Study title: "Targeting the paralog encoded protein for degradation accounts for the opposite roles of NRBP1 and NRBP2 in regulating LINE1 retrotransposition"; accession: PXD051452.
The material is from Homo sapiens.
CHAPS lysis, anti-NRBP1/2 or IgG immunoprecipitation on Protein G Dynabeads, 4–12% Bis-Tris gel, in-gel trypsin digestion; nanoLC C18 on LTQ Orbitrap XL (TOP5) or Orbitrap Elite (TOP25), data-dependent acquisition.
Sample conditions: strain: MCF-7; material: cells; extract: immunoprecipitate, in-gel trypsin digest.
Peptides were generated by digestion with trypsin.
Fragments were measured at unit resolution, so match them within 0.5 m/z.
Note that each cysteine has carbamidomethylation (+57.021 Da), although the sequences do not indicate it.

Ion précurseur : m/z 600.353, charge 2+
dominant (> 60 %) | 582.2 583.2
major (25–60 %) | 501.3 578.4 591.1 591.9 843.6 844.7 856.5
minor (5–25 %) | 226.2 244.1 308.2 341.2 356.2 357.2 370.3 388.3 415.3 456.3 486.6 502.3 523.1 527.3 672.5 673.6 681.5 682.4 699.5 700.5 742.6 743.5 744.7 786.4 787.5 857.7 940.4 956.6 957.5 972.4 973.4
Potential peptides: {"[Acetyl]-SNLGSVVLQLK": "medium, 75%"}
Observed mass: 1198.691 Da
What each peak is:
* 226.2 = b2-H2O
* 244.1 = b2
* 357.2 = b3
* 370.3 = y3-H2O
* 388.3 = y3
* 501.3 = b5 or y4
* 582.2 = b6-H2O
* 591.1 = parent-H2O²⁺
* 681.5 = b7-H2O or y6-H2O
* 682.4 = b7-NH3
* 699.5 = y6
* 700.5 = y6 13C
* 786.4 = y7
* 787.5 = y7 13C
* 843.6 = y8
* 844.7 = y8 13C
* 940.4 = b9
* 956.6 = y9
* 957.5 = y9 13C